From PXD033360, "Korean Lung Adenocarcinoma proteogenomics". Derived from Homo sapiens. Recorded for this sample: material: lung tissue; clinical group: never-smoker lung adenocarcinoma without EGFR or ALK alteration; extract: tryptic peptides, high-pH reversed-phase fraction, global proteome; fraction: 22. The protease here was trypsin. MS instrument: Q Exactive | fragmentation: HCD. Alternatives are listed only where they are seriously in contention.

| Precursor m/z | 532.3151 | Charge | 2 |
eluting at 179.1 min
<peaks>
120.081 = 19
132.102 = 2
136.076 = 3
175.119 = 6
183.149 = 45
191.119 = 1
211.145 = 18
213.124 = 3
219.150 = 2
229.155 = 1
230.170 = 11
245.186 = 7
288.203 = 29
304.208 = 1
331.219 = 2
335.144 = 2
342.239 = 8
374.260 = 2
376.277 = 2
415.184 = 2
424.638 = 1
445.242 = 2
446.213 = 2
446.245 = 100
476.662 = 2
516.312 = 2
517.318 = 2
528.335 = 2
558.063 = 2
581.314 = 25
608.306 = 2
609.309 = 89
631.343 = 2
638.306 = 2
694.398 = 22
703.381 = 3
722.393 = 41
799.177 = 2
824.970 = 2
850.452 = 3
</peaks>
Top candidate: [TMT6plex]-TDYIPLL
Estimated probability: 98%
Mods: a TMT 6/10/11-plex tag on the N-terminus; Intensity explained: 79%; Bond coverage: 6 of 6; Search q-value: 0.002; Protein: Microtubule-associated protein 4 (MAP4, P27816); Position in protein: 45-51; Organism: Homo sapiens; Neutral mass: 1062.616 Da; Cleavage: one end was not made by the enzyme; Order taken from the database: none
Ions assigned:
y1: 132.10
immonium Y: 136.08
internal IP-28: 183.15
internal IP: 211.15
whole tag: 230.17
y2: 245.19
b1: 331.22
y3: 342.24
b2: 446.25
a3: 581.31
b3: 609.31
a4: 694.40
b4: 722.39